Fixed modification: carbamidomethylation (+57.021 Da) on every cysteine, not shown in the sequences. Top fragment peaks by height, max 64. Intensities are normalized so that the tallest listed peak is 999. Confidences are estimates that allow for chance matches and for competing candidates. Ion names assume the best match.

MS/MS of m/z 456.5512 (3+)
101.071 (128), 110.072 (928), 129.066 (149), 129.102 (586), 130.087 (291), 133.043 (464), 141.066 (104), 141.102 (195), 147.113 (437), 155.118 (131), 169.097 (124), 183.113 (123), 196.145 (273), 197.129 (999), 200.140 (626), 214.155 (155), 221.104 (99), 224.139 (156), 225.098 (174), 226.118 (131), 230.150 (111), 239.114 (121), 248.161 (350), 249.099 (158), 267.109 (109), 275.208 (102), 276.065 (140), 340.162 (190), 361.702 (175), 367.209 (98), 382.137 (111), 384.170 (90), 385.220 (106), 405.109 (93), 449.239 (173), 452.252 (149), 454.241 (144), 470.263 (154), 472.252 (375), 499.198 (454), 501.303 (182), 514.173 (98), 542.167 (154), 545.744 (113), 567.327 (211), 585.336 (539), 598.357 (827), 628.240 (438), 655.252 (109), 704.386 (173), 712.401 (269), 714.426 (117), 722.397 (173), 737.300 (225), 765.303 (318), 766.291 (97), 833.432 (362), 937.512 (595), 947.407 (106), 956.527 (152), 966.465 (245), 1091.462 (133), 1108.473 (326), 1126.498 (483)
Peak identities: 110.072 is imm. H | 129.102 is y1-H2O+ | 585.336 is y5+ | 1126.498 is y9+ | 133.043 is imm. C(cam) | 499.198 is b4-H2O+ | 628.240 is b5-H2O+ | 147.113 is y1+ | 472.252 is y4+ | 833.432 is y7-H2O+ | 248.161 is y2+ | 765.303 is b6-H2O+ | 130.087 is y1-NH3+ | 966.465 is y8+ | 567.327 is y5-H2O+ | 361.702 is y6++ | 225.098 is internal SH | 722.397 is y6+ | 704.386 is y6-H2O+ | 249.099 is internal EH-H2O | 224.139 is b2-H2O+ | 214.155 is a2+ | 542.167 is internal CDEH | 454.241 is y4-H2O+ | 276.065 is internal CD | 101.071 is a1+ | 239.114 is internal HT | 230.150 is y2-H2O+ | 382.137 is internal DEH | 267.109 is internal EH | 385.220 is y3+ | 221.104 is internal HT-H2O | 367.209 is y3-H2O+ | 405.109 is internal CDE | 384.170 is b3-H2O+
Rank 1: QLCDEHLSHTK, probability 99%
Mods: only the fixed ones; Molecular formula: C56H90N18O20S; Precursor error: +1.3 ppm; Intensity explained: 57%; Backbone bonds with an ion: 8 of 10; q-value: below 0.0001; From protein: Transcription elongation factor GreA (greA, A0A0B7GV08); Position in protein: 52-62; Measured neutral mass: 1366.632 Da; Residues whose order the peaks leave open: Q1-L2, D4-E5
Probable co-eluting peptide: NIDSPQNPPEKK, charge 3, m/z 456.24; its peaks: 275.208 is y2+ | 501.303 is y4+ | 598.357 is y5+ | 712.401 is y6+ | 937.512 is y8+

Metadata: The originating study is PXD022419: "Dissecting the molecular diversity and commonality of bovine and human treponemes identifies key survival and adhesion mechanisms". Recorded for this sample: organism: Treponema phagedenis; material: cell pellet. The proteins underwent trypsin digestion. The measurements were made on Q Exactive.